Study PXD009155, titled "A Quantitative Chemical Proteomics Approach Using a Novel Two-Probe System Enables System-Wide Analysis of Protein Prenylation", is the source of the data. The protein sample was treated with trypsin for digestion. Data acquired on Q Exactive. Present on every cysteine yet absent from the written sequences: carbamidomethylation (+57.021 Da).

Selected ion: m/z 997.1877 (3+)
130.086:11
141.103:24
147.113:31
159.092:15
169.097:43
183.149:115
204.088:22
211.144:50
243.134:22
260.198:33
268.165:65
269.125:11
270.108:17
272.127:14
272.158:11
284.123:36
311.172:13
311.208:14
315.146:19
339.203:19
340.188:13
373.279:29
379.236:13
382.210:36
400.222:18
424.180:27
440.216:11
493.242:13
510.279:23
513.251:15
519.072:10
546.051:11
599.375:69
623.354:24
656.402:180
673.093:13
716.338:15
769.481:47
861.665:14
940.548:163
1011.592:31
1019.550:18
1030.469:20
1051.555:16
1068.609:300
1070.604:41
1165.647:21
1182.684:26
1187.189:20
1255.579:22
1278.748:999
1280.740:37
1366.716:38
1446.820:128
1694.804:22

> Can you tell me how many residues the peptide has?
Peptide length = 30 residues.

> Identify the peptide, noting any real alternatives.
SALGAMGQWQLEVGDPAPLGAGNLGPELIK
ID confidence: firm

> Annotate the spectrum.
y1 = 147.113, y2 = 260.198, y3 = 373.279, y5 = 599.375, y6 = 656.402, y7 = 769.481, y9 = 940.548, y10 = 1011.592, y11 = 1068.609, y13 = 1278.748, y15 = 1446.820, b3 = 272.158, b5 = 400.222, b8 = 716.338, b10 = 1030.469, y1-NH3 = 130.086, b4-H2O = 311.172, b5-H2O = 382.210, b6-H2O = 513.251, b12-NH3 = 1255.579, b17-NH3 = 1694.804, internal PA-CO = 141.103, internal PA = 169.097, internal PL-CO = 183.149, internal PL = 211.144, internal LE = 243.134, internal PLG = 268.165, internal GDP = 270.108, internal DPA = 284.123, internal QW = 315.146, internal APLG = 339.203, internal PEL = 340.188, internal PAPL = 379.236, Imm-W = 159.092

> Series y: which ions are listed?
y1, y2, y3, y5, y6, y7, y9, y10, y11, y13 and y15.

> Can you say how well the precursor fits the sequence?
Using the theoretical m/z of 997.1866, one obtains an error of +1.1 ppm.

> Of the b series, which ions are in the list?
b3, b5, b8 and b10.

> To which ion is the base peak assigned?
That's y13 at m/z 1278.748, in other words the last 13 residues (PLGAGNLGPELIK), charge 1+.